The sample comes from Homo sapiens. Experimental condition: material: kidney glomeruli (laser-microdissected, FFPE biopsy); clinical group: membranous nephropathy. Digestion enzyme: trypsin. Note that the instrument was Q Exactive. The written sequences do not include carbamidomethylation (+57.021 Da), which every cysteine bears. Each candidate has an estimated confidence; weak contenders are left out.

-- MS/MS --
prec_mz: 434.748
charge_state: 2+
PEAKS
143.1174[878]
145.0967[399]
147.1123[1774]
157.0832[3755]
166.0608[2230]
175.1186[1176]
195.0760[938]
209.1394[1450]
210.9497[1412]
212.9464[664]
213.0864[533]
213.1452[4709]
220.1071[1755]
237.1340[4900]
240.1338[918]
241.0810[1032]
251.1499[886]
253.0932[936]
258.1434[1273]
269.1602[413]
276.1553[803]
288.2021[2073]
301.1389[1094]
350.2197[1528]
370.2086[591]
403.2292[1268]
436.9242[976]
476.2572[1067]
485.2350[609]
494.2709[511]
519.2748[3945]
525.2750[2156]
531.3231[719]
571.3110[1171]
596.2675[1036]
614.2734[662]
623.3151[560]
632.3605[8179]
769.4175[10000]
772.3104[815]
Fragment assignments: y1 at 147.1123, a2 at 209.1394, b2 at 237.1340, internal HL at 251.1499, y2-H2O at 258.1434, y2 at 276.1553, b3 at 350.2197, b5-H2O at 476.2572, b5 at 494.2709, y5 at 519.2748, y6 at 632.3605, y7 at 769.4175
Proposed sequence: VHLGSVEK, probability 99%
Modified residues: none
Calculated monoisotopic mass: 867.4814 Da
Share of listed intensity explained: 51%
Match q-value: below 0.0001
Protein match: Nephrin (NPHS1, O60500)
Position in protein: 497-504
Species: Homo sapiens
Precursor neutral mass: 867.481 Da